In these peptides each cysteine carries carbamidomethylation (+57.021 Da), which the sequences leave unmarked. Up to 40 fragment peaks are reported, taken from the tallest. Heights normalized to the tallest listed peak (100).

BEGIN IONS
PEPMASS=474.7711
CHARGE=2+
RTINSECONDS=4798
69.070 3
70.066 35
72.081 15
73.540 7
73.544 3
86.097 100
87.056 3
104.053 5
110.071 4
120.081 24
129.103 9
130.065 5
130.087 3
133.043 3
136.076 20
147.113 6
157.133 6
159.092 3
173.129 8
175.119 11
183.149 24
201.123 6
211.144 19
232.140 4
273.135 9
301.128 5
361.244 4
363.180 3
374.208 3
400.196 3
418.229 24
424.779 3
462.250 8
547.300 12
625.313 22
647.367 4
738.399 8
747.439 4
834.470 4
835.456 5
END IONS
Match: IPLYVMGR [99%]
Precursor error: +1.5 ppm
Peak assignments: 70.066 = immonium P; 72.081 = immonium V; 86.097 = immonium L/I; 104.053 = immonium M; 136.076 = immonium Y; 175.119 = y1; 183.149 = a2; 211.144 = b2; 232.140 = y2; 363.180 = y3; 374.208 = PLY internal; 418.229 = y7^2; 462.250 = y4; 625.313 = y5; 738.399 = y6; 835.456 = y7

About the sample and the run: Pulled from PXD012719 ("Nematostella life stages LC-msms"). Organism(s): Nematostella vectensis. Digestion was done with trypsin. Run on Q Exactive, fragmented with HCD.